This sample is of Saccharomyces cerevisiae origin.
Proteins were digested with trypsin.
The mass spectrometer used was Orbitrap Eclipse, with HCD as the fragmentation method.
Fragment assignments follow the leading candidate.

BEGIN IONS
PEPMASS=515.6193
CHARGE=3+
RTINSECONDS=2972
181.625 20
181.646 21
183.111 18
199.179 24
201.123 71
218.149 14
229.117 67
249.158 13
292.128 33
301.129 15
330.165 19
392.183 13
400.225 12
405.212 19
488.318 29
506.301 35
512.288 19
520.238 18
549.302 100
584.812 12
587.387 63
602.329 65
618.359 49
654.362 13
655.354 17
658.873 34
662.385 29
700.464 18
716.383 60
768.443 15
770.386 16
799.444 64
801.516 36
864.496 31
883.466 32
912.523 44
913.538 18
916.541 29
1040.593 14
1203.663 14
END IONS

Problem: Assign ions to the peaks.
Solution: 218.15 [y2 +AK], 549.30 [y5 +PYA], 662.39 [y6 +I], 799.44 [y7 +H], 400.23 [y7^2+], 912.52 [y8 +I], 1040.59 [y9 +Q], 1203.66 [y10 +Y], 602.33 [y10^2+], 658.87 [y11^2+ +I], 716.38 [y12^2+ +D], 229.12 [b2 +ID], 883.47 [b7], 512.29 [y9-17^2+], 655.35 [b11-18^2+], 201.12 [a2], 292.13 [int(YQ)], 392.18 [int(DIY)], 405.21 [int(IYQ)], 520.24 [int(DIYQ)]

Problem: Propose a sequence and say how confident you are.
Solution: IDIYQIHIPYAAK, probability 99%
Another precursor seems to contribute: IDTIVSILR/2 at m/z 515.32, with 330.17 [b3], 488.32 [y4], 587.39 [y5], 801.52 [y7], 916.54 [y8]